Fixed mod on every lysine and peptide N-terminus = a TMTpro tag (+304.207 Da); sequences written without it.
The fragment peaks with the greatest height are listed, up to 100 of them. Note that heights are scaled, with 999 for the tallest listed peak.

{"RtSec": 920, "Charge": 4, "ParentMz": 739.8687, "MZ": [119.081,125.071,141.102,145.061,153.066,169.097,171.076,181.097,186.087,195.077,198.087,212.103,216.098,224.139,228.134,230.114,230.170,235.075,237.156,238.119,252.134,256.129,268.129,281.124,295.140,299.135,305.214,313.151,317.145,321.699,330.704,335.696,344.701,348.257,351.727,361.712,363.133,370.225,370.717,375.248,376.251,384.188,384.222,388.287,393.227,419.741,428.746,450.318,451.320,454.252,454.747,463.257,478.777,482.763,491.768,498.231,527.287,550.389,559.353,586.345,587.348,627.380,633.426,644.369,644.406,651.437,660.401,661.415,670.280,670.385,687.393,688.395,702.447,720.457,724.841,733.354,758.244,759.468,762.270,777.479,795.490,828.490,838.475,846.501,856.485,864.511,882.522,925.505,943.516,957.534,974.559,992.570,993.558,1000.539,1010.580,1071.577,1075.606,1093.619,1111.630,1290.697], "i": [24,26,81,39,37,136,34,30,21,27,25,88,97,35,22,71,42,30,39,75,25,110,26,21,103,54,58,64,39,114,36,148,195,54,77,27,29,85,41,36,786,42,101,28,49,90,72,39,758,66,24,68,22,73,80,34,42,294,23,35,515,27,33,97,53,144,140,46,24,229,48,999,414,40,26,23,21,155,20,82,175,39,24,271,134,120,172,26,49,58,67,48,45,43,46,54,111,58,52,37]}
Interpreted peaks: no ion series assigned
ID: not identified

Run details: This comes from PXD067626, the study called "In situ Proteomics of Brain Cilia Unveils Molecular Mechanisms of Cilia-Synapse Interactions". The sample comes from Mus musculus. Sample details: extract: streptavidin-enriched biotinylated proteins; fraction: fraction 4. Digestion protease: trypsin. Fragmentation was done with HCD.